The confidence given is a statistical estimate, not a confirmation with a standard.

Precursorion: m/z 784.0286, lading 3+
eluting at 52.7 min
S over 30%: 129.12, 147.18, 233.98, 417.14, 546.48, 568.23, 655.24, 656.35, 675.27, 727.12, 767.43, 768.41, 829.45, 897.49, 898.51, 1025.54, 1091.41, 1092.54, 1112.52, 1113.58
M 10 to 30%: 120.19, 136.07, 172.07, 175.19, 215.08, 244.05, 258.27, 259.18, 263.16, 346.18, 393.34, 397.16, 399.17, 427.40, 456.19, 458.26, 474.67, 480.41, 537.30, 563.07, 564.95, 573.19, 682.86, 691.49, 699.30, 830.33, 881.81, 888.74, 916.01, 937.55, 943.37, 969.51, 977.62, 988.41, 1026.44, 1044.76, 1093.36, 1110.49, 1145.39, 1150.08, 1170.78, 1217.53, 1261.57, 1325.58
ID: FQRENPGFDFSGAEISGNYSK - very strong, 99%
Molecular formula: C104H148N28O35
Cleavages seen: 11 of 20
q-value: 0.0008
Protein match: NudC domain-containing protein 2 (nudcd2.L, Q5M992)
Taxon: Xenopus laevis
Observed mass: 2349.064 Da
Order not shown by the fragments: F1-N5, P6-G7, F8-D9, G12-A13, E14-I15, G17-N18
Fragment annotation: 120.19 imm(F), 129.12 y1-H2O, 136.07 imm(Y), 147.18 y1, 233.98 y2, 259.18 b2-NH3, 397.16 y3, 546.48 b9++, 568.23 y5, 655.24 y6, 656.35 y6 iso1, 675.27 b5, 682.86 b12-H2O++, 727.12 b13++, 829.45 b7, 830.33 b7 iso1, 897.49 y8, 977.62 b18++, 1025.54 y10, 1026.44 y10 iso1, 1091.41 b9, 1092.54 b9 iso1, 1112.52 y11, 1325.58 b11

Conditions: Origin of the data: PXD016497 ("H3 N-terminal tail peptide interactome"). The sample was taken from Xenopus laevis. Proteins were subjected to digestion with trypsin. Instrument: Orbitrap Fusion; fragmentation: HCD. Fragment m/z values are accurate only to about 0.5.